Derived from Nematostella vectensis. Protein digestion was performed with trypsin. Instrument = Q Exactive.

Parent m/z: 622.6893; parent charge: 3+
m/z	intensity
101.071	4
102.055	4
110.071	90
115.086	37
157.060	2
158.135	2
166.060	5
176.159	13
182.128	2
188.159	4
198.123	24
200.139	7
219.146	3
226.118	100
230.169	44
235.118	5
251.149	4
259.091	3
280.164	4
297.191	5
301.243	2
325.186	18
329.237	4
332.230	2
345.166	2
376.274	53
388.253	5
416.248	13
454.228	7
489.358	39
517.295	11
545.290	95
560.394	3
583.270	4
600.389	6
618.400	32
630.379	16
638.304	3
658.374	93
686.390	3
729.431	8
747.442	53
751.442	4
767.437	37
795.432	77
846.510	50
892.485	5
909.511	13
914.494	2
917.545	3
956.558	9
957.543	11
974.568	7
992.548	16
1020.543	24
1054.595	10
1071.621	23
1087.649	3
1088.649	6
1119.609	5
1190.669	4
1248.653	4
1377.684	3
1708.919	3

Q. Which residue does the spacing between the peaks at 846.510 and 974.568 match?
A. The spacing of 128.058 matches glutamine (Q), whose residue mass is 128.059.

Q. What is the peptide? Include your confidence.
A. (+229.16)-WEIHPQVEELK(+229.16)
Probability: 99%

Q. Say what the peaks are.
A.
imm Q: 101.071
imm E: 102.055
imm H: 110.071
int PQ-CO: 198.123
int PQ: 226.118
whole tag: 230.169
int HP: 235.118
int IH: 251.149
int EE: 259.091
int PQV: 325.186
y1: 376.274
a1: 388.253
b1: 416.248
int PQVE: 454.228
y2: 489.358
a2: 517.295
b2: 545.290
int PQVEE: 583.270
y3-H2O: 600.389
y3: 618.400
a3: 630.379
b3: 658.374
y4-H2O: 729.431
y4: 747.442
a4: 767.437
b4: 795.432
y5: 846.510
b5: 892.485
y6-H2O: 956.558
y6-NH3: 957.543
y6: 974.568
a6: 992.548
b6: 1020.543
y7-NH3: 1054.595
y7: 1071.621
b7: 1119.609
y8-H2O: 1190.669
b8: 1248.653
b9: 1377.684

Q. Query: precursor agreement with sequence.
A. The mass error is +0.4 ppm, as the calculated m/z is 622.6890.

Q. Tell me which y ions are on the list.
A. y1, y2, y3, y4, y5, y6 and y7.